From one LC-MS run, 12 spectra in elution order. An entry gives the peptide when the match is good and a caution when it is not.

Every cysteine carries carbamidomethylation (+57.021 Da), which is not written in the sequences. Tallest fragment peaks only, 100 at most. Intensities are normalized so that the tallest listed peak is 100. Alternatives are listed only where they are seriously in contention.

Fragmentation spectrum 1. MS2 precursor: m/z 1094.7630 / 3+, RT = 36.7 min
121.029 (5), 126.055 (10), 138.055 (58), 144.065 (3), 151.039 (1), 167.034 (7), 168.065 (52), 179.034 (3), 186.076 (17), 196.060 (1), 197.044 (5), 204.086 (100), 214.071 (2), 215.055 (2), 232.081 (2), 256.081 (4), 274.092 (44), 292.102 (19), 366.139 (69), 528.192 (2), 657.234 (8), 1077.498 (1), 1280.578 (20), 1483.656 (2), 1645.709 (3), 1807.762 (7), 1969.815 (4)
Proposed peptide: none found

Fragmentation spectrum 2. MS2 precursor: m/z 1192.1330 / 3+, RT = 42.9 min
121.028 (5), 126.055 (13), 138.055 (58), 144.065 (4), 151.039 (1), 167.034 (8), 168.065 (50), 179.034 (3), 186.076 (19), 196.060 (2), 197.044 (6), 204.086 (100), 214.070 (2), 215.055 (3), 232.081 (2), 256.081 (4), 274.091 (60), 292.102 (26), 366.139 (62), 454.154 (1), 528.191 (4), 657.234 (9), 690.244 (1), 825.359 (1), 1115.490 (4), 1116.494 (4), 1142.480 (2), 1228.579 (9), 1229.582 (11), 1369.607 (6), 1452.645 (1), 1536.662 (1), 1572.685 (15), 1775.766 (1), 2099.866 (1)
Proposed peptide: no confident match

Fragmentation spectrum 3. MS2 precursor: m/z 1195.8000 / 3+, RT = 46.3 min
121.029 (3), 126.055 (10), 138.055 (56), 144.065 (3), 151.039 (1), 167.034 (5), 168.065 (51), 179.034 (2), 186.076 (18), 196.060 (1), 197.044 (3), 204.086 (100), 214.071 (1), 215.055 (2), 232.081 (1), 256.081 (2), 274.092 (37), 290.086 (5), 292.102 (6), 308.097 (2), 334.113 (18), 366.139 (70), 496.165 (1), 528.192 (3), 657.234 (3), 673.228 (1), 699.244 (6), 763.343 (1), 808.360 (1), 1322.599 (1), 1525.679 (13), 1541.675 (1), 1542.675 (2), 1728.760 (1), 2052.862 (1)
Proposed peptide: unidentified

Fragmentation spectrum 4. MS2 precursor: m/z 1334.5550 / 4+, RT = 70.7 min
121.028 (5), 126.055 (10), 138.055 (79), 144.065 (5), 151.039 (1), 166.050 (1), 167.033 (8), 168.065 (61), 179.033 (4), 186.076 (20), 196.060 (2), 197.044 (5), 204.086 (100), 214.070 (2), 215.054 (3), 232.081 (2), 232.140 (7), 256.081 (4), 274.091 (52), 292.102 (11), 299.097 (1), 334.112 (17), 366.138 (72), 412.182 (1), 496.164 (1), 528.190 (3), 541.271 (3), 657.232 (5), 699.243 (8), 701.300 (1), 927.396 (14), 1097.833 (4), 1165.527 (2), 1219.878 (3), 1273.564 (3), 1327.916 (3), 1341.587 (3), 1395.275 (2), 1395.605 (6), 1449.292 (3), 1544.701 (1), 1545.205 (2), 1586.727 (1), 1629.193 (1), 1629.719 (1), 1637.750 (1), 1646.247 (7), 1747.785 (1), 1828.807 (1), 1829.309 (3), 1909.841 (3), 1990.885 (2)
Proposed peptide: no confident match

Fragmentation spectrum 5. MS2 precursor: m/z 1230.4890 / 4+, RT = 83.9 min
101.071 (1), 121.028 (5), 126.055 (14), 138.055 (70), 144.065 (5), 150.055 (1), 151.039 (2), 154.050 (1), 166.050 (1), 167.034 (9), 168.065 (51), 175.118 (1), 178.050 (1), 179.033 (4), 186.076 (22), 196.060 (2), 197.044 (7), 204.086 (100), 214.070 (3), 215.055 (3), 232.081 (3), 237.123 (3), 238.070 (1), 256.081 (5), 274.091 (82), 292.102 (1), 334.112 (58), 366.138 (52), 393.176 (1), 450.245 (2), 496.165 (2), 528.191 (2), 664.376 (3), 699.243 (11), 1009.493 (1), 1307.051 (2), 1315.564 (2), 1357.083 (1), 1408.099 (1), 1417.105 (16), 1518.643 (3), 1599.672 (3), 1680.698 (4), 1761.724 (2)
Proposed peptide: TYQASYFYCDANHTEDTIQFR, glycosylated (about 2288 Da of glycan, composition uncertain), taking the precursor as the M+1 isotope peak
Assignment confidence: 0.90
Fragment annotation: 101.071: immonium Q; 138.055: HexNAc fragment oxonium; 144.065: HexNAc fragment oxonium; 168.065: HexNAc-2H2O oxonium; 175.118: y(1); 186.076: HexNAc-H2O oxonium; 204.086: HexNAc oxonium; 237.123: a(2); 274.091: NeuAc-H2O oxonium; 292.102: NeuAc oxonium; 366.138: HexHexNAc oxonium; 393.176: b(3); 450.245: y(3); 528.191: Hex2HexNAc oxonium; 664.376: y(5); 1009.493: y(8); 1315.564: Y0(2+); 1417.105: Y1(2+); 1518.643: Y2(2+); 1599.672: Y3(2+); 1680.698: Y4(2+); 1761.724: Y5(2+)

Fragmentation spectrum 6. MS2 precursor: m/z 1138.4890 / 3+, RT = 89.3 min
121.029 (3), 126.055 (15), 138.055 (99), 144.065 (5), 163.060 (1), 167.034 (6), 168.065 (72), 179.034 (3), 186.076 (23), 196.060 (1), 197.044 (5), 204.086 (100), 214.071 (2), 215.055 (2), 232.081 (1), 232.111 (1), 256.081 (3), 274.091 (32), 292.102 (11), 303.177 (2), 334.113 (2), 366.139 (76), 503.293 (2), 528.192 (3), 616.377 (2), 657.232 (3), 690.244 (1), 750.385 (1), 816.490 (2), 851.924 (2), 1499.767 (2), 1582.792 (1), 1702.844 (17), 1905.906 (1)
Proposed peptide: CVYN[Glycan:HexNAc4Hex5NeuAc1]FSILTVQR
Assignment confidence: 0.90
Fragment annotation: 138.055: HexNAc fragment oxonium; 144.065: HexNAc fragment oxonium; 168.065: HexNAc-2H2O oxonium; 186.076: HexNAc-H2O oxonium; 204.086: HexNAc oxonium; 232.111: a(2); 274.091: NeuAc-H2O oxonium; 292.102: NeuAc oxonium; 303.177: y(2); 366.139: HexHexNAc oxonium; 503.293: y(4); 528.192: Hex2HexNAc oxonium; 616.377: y(5); 657.232: HexHexNAcNeuAc oxonium; 750.385: Y0(2+); 816.490: y(7); 851.924: Y1(2+); 1499.767: Y0; 1702.844: Y1; 1905.906: Y2

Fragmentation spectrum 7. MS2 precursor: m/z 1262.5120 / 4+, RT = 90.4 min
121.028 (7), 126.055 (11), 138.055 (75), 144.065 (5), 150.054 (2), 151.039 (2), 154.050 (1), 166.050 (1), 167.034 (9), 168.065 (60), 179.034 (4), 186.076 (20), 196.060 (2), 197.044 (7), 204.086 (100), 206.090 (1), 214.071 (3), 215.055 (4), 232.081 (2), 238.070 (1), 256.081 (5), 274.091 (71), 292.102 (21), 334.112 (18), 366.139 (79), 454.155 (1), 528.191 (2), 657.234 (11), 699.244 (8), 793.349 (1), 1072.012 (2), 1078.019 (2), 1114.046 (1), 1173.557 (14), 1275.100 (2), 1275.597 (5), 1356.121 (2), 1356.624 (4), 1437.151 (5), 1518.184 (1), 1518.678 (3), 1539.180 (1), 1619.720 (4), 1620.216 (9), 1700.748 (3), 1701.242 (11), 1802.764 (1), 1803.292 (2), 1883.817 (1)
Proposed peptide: unassigned

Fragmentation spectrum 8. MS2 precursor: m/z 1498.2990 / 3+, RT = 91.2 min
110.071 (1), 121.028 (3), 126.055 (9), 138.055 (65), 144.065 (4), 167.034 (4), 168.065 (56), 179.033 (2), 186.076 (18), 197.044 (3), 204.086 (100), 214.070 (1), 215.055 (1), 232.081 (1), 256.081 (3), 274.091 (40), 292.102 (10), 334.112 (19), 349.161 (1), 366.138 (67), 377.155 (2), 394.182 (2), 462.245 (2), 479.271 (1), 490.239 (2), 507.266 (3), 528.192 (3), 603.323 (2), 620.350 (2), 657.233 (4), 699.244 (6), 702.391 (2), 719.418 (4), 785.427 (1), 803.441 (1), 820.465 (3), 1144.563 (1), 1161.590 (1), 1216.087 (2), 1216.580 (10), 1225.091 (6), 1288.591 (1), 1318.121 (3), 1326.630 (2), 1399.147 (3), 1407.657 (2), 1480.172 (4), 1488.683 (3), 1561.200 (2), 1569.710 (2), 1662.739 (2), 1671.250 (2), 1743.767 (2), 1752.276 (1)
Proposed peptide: QGAHIIVTPEDGVYGWN[Glycan:HexNAc5Hex4NeuAc2]FSR selected as M+1
Assignment confidence: 0.90
Fragment annotation: 110.071: immonium H; 138.055: HexNAc fragment oxonium; 144.065: HexNAc fragment oxonium; 168.065: HexNAc-2H2O oxonium; 186.076: HexNAc-H2O oxonium; 204.086: HexNAc oxonium; 274.091: NeuAc-H2O oxonium; 292.102: NeuAc oxonium; 366.138: HexHexNAc oxonium; 377.155: b(4)-17; 394.182: b(4); 479.271: a(5); 490.239: b(5)-17; 507.266: b(5); 528.192: Hex2HexNAc oxonium; 603.323: b(6)-17; 620.350: b(6); 657.233: HexHexNAcNeuAc oxonium; 702.391: b(7)-17; 719.418: b(7); 803.441: b(8)-17; 820.465: b(8); 1144.563: b(11)-17; 1161.590: b(11); 1225.091: Y1(2+); 1326.630: Y2(2+); 1407.657: Y3(2+); 1488.683: Y4(2+); 1569.710: Y5(2+)

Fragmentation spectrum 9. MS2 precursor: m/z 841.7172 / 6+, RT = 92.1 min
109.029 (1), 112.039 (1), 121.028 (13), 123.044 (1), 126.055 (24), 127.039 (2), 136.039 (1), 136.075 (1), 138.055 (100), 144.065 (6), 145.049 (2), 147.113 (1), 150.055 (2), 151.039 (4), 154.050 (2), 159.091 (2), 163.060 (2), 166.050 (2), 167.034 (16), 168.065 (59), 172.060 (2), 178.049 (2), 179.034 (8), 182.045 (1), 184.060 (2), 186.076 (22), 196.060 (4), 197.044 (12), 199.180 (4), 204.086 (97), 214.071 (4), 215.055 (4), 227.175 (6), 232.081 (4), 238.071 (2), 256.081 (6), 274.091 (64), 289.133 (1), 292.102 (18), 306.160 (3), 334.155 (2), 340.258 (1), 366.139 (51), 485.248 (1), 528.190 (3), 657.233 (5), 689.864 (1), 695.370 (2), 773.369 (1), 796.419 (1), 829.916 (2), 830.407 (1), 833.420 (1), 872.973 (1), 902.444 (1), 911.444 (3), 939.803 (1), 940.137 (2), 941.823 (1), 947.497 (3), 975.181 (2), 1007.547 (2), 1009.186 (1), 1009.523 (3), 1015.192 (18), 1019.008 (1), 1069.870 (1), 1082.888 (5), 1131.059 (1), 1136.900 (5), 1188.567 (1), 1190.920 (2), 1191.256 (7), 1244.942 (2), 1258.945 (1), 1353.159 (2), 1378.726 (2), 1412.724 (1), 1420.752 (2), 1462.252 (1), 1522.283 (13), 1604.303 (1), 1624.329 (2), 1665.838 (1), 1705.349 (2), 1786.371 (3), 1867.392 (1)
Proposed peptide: LLLSQLDSHPHHPAVVN[Glycan:HexNAc4Hex5NeuAc2]WTSFASGVK
Assignment confidence: 0.90
Fragment annotation: 138.055: HexNAc fragment oxonium; 144.065: HexNAc fragment oxonium; 147.113: y(1); 159.091: immonium W; 168.065: HexNAc-2H2O oxonium; 186.076: HexNAc-H2O oxonium; 199.180: a(2); 204.086: HexNAc oxonium; 227.175: b(2); 274.091: NeuAc-H2O oxonium; 292.102: NeuAc oxonium; 340.258: b(3); 366.139: HexHexNAc oxonium; 528.190: Hex2HexNAc oxonium; 657.233: HexHexNAcNeuAc oxonium; 689.864: b(12)(2+); 695.370: y(7); 796.419: y(8); 872.973: b(16)(2+); 947.497: Y0(3+); 1007.547: b(9); 1015.192: Y1(3+); 1082.888: Y2(3+); 1136.900: Y3(3+); 1190.920: Y4(3+); 1191.256: Y4(3+) iso1; 1244.942: Y5(3+); 1378.726: b(12); 1420.752: Y0(2+); 1522.283: Y1(2+)

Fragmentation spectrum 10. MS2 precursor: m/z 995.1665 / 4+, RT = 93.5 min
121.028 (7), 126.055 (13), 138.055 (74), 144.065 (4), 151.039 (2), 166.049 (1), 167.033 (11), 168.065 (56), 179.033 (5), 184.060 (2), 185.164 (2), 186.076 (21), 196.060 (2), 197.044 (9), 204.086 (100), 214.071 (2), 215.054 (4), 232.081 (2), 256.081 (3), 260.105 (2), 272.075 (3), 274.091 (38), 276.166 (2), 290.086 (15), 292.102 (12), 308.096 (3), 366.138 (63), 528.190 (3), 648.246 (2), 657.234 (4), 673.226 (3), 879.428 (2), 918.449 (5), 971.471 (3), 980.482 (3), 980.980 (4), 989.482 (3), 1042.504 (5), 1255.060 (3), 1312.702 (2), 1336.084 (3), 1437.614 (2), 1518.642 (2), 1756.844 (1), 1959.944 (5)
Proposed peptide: not identified

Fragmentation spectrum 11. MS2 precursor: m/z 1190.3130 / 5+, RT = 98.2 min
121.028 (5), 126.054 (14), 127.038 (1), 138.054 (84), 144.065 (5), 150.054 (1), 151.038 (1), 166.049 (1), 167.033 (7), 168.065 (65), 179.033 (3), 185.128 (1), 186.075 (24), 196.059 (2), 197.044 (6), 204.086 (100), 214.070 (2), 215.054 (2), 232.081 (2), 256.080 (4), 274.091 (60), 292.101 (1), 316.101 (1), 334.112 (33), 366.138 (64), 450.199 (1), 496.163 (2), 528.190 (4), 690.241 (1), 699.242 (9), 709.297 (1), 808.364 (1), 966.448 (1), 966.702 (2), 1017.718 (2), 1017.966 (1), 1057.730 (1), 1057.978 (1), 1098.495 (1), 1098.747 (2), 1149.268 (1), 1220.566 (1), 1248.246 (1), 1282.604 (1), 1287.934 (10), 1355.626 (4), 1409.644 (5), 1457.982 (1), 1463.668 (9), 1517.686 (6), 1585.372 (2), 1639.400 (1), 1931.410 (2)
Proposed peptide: unidentified

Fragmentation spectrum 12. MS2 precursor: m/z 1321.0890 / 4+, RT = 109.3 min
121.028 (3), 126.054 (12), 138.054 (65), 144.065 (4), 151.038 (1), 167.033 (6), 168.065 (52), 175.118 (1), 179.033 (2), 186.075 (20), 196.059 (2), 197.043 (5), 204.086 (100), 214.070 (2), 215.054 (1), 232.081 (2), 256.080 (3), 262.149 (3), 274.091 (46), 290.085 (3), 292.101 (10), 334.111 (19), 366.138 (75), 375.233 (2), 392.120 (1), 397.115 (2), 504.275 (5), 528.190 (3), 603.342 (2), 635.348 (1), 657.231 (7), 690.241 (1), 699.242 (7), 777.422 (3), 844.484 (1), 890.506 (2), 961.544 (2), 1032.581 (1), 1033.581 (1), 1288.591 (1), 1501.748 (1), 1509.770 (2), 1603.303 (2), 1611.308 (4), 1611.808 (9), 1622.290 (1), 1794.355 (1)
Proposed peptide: VVHAVEAALAAFNAQNNGSYFQLVEISR carrying about 2263 Da of N-glycan of unsettled composition
Assignment confidence: 0.90
Fragment annotation: 138.054: HexNAc fragment oxonium; 144.065: HexNAc fragment oxonium; 168.065: HexNAc-2H2O oxonium; 175.118: y(1); 186.075: HexNAc-H2O oxonium; 204.086: HexNAc oxonium; 262.149: y(2); 274.091: NeuAc-H2O oxonium; 292.101: NeuAc oxonium; 366.138: HexHexNAc oxonium; 375.233: y(3); 504.275: y(4); 528.190: Hex2HexNAc oxonium; 603.342: y(5); 635.348: b(6); 657.231: HexHexNAcNeuAc oxonium; 777.422: b(8); 844.484: y(7); 890.506: b(9); 961.544: b(10); 1032.581: b(11); 1033.581: b(11) iso1; 1509.770: Y0(2+); 1611.308: Y1(2+); 1611.808: Y1(2+) iso1

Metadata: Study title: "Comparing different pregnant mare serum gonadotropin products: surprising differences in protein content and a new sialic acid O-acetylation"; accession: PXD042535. Taxonomy: Equus caballus. The sample: material: pregnant mare serum gonadotropin product; product: company D. Digestion: trypsin. Instrument = Q Exactive.